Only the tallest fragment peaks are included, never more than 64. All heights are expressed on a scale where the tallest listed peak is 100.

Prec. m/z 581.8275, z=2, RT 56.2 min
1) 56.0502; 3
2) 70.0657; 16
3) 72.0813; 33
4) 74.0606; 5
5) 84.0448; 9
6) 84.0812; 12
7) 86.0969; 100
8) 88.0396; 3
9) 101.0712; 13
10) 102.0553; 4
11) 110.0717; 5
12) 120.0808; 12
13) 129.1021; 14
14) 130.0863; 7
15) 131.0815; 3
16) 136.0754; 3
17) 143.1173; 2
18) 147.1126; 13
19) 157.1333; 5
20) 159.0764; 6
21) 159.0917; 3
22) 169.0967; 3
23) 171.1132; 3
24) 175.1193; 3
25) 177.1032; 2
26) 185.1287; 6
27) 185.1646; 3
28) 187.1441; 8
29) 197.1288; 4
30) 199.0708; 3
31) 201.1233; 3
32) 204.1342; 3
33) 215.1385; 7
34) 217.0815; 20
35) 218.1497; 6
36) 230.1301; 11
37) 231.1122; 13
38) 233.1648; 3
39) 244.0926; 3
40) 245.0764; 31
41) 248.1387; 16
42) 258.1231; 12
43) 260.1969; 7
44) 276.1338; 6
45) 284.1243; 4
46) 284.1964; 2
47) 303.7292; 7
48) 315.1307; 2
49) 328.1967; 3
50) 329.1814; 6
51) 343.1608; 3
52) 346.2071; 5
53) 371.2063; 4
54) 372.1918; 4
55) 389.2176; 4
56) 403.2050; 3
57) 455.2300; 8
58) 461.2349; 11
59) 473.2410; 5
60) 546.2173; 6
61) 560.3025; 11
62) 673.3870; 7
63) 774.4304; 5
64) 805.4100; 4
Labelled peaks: y1 +K 147.1126 | y2 +A 218.1497 | y3 +Q 346.2071 | y4 +D 461.2349 | y5 +V 560.3025 | y6 +L 673.3870 | y7 +T 774.4304 | b2 +QF 276.1338 | b3 +L 389.2176 | y1-H2O 129.1021 | y1-NH3 130.0863 | y2-NH3 201.1233 | y3-H2O 328.1967 | y3-NH3 329.1814 | b2-H2O 258.1231 | b3-H2O 371.2063 | b3-NH3 372.1918 | b4-NH3 473.2410 | a1 101.0712 | a2 248.1387 | int LT-CO 187.1441 | int LT-H2O 197.1288 | int LT 215.1385 | int DQ 244.0926 | int DQA 315.1307 | int VDQ 343.1608 | imm. V 72.0813 | imm. T 74.0606 | imm. Q-NH3 84.0448 | imm. K-NH3 84.0812 | imm. L/I 86.0969 | imm. D 88.0396 | imm. F 120.0808
Best hit: QFLTLVDQAK, 99%
Mods: none; Formula: C53H87N13O16; Calculated mass: 1161.6394 Da; Precursor mass error: +0.9 ppm; Matched intensity: 65%; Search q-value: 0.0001; Observed mass: 1161.640 Da

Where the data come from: The sample was obtained from Fructobacillus tropaeoli. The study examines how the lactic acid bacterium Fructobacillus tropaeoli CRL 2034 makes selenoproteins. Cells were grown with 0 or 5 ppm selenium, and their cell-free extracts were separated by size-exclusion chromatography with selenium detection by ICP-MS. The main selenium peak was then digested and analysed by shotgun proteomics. Cleavage enzyme: trypsin. Fragmentation was carried out by HCD, with Q Exactive HF as the instrument.